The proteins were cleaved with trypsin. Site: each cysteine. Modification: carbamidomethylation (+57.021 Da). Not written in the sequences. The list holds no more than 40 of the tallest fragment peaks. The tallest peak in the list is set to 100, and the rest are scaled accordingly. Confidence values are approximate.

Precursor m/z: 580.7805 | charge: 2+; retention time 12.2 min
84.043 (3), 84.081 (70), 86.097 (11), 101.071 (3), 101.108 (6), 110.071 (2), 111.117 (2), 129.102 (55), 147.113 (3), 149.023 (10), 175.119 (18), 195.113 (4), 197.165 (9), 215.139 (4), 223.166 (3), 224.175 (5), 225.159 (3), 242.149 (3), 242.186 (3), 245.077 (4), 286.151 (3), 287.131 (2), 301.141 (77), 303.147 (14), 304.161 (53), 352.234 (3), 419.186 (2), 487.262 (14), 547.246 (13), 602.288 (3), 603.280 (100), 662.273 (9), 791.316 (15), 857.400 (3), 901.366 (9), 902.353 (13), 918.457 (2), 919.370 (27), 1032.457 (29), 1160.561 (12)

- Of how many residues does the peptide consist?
  Peptide length = 9 residues.

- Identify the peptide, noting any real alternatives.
  KLQEDQDER
Estimated probability: 99%
Other possibilities: none

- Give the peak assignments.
  imm. E-H2O at 84.043, imm. K-NH3 at 84.081, imm. L/I at 86.097, imm. Q at 101.071, a1 at 101.108, y1 at 175.119, b2-H2O at 224.175, b2-NH3 at 225.159, b2 at 242.186, y2-H2O at 286.151, y2-NH3 at 287.131, y2 at 304.161, b3-H2O at 352.234, y3 at 419.186, y4 at 547.246, y5 at 662.273, y6 at 791.316, b7 at 857.400, y7-H2O at 901.366, y7-NH3 at 902.353, y7 at 919.370, y8 at 1032.457

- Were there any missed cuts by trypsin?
  Uncut after K1; total 1.